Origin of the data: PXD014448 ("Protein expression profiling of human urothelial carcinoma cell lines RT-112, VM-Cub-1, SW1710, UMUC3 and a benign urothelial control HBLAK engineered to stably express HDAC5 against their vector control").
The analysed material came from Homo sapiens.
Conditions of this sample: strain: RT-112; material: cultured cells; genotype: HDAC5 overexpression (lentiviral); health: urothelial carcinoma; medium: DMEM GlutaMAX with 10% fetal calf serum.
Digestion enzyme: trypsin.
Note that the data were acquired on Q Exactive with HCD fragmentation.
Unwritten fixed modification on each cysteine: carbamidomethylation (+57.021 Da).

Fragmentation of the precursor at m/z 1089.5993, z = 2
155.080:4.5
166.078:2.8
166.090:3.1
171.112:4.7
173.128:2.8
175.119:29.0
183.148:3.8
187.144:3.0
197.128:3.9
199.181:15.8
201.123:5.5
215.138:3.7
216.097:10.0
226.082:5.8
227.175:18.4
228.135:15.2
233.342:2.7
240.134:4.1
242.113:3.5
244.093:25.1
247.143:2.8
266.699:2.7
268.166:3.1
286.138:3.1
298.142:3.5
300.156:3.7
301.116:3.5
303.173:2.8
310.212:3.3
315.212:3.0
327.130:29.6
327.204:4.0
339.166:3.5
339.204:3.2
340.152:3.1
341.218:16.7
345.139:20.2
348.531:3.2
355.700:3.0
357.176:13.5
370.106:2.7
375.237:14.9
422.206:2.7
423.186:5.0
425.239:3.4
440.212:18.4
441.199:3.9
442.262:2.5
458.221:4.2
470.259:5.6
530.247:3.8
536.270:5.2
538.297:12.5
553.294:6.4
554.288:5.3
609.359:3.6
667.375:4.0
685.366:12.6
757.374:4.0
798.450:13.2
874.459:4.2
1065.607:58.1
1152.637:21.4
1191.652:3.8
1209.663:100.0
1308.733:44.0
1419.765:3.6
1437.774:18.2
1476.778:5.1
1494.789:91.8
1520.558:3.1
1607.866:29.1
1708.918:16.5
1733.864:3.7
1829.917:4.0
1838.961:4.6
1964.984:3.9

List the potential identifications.
LLNETLGEVGSPGLLFYSLR
Est. probability: 0.99
Also possible: -

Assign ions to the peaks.
y1 +R (175.119), y3 +SL (375.237), y4 +Y (538.297), y5 +F (685.366), y6 +L (798.450), y9 +PGL (1065.607), y10 +S (1152.637), y11 +G (1209.663), y12 +V (1308.733), y13 +E (1437.774), y14 +G (1494.789), y15 +L (1607.866), y16 +T (1708.918), b2 +LL (227.175), b3 +N (341.218), b4 +E (470.259), y11-H2O (1191.652), y13-H2O (1419.765), b5-H2O (553.294), b5-NH3 (554.288), b15-NH3 (1476.778), a2 (199.181), a4 (442.262), int(PG) (155.080), int(LG) (171.112), int(SL-CO) (173.128), int(TL-CO) (187.144), int(TL-H2O) (197.128), int(SL) (201.123), int(TL) (215.138), int(NE-CO) (216.097), int(NE-H2O) (226.082), int(LN) (228.135), int(GSP) (242.113), int(NE) (244.093), int(PGL) (268.166), int(GEV) (286.138), int(LGE) (300.156), int(NET-H2O) (327.130), int(LNE-H2O) (339.166), int(NET) (345.139), int(LNE) (357.176), int(LNET) (458.221)

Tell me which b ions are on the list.
b2, b3 and b4.